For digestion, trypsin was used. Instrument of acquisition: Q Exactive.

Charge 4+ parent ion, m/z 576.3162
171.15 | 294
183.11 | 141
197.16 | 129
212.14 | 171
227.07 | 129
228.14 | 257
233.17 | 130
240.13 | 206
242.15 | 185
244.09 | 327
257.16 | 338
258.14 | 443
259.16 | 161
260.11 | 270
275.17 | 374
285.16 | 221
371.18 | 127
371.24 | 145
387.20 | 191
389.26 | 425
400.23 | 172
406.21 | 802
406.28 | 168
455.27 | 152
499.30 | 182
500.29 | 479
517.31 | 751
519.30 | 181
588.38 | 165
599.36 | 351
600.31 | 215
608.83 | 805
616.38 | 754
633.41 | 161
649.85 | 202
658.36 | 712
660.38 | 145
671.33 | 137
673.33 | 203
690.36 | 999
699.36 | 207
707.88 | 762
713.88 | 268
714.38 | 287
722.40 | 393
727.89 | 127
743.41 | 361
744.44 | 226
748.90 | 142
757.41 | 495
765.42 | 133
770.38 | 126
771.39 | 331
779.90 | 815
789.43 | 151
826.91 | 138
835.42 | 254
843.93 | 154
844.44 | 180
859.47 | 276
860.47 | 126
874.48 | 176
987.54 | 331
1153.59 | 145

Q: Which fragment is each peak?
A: int(QV) (228.14), int(IQ) (242.15), int(QD) (244.09), y2-18 (257.16), y2-17 (258.14), b4^2+ (259.16), int(MQ) (260.11), y2 (275.17), int(QVG) (285.16), b3-18 (371.24), b3 (389.26), y3 (406.21), b4-18 (499.30), b4-17 (500.29), b4 (517.31), y4 (519.30), b5-17 (599.36), y11-17^2+ (600.31), y11^2+ (608.83), b5 (616.38), y12-17^2+ (649.85), y12^2+ (658.36), y6-17 (673.33), y6 (690.36), b12-17^2+ (699.36), b12^2+ (707.88), y13-17^2+ (713.88), y13-17^2+ M+1 (714.38), y13^2+ (722.40), b6 (744.44), b13-17^2+ (748.90), b13^2+ (757.41), y14-17^2+ (771.39), y14^2+ (779.90), y7 (789.43), y15-17^2+ (835.42), y15^2+ (843.93), b7 (859.47), b8 (987.54)

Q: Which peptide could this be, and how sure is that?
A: KFIQVQDQVGRDVVNGLMQK
ID confidence: confident, 99%